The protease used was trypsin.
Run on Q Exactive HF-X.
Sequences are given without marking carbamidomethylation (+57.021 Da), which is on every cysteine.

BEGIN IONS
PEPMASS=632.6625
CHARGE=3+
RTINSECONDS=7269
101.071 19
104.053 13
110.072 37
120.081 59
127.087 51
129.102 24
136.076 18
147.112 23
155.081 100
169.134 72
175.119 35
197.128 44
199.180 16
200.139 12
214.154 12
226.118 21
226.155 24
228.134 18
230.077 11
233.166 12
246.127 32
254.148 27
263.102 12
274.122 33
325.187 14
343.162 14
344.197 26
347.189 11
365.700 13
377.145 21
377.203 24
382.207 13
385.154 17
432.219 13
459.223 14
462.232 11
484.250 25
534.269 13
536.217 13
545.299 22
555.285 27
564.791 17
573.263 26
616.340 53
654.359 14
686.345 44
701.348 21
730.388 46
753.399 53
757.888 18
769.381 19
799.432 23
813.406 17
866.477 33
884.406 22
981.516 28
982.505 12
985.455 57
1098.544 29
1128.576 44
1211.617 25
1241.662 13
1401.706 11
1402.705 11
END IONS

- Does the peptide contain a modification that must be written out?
  Nope.

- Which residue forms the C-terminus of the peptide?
  Arginine [R].

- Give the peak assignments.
  175.119  y1
432.219  y3
545.299  y4
616.340  y5
753.399  y6
377.203  y6++
866.477  y7
981.516  y8
1128.576  y9
564.791  y9++
1241.662  y10
701.348  y11++
757.888  y12++
155.081  b2
254.148  b3
382.207  b4
813.406  y13-NH3++
127.087  a2
226.155  a3
169.134  internal-PV-CO
197.128  internal-PV
200.139  internal-VQ-CO
228.134  internal-VQ
246.127  internal-IC-CO
263.102  internal-FD
274.122  internal-IC
325.187  internal-PVQ
536.217  internal-CIFD
101.071  immonium Q
110.072  immonium H
120.081  immonium F

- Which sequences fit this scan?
  GPVQICIFDIHALQER
ID confidence: secure
Close rivals: none in contention